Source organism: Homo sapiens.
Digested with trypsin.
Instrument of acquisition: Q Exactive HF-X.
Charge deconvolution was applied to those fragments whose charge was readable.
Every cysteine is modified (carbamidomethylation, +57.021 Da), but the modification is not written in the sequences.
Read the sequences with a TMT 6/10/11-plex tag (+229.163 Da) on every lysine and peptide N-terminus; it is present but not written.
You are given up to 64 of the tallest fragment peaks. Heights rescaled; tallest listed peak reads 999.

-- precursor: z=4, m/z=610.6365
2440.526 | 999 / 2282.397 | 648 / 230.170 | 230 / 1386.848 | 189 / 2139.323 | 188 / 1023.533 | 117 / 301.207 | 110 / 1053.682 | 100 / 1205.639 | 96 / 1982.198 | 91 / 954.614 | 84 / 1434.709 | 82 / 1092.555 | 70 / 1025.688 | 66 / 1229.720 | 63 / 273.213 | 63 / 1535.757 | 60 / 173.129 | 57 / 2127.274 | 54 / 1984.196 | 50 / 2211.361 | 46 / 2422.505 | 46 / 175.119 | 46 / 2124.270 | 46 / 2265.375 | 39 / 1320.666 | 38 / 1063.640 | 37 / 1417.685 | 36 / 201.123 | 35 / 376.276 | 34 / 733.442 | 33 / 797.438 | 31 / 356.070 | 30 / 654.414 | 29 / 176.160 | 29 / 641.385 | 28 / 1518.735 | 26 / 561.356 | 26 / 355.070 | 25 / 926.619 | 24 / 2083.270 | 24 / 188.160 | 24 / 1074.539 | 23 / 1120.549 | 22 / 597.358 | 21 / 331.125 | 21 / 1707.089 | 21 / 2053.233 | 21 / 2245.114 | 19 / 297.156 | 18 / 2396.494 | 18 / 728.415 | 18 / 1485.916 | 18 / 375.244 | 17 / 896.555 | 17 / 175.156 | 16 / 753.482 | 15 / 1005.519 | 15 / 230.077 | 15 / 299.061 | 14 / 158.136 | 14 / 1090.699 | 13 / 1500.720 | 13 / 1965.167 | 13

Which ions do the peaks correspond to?
376.276 y_1 | 561.356 y_3 | 733.442 y_5 | 1090.699 y_6 | 1386.848 y_9 | 1485.916 y_10 | 2139.323 y_14 | 301.207 b_1 | 597.358 b_4 | 954.614 b_5 | 1053.682 b_6 | 1707.089 b_10 | 273.213 a_1 | 926.619 a_5 | 1025.688 a_6 | 230.170 whole tag

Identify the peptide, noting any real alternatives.
APAQKVPAQKATGQK (very high, 99%)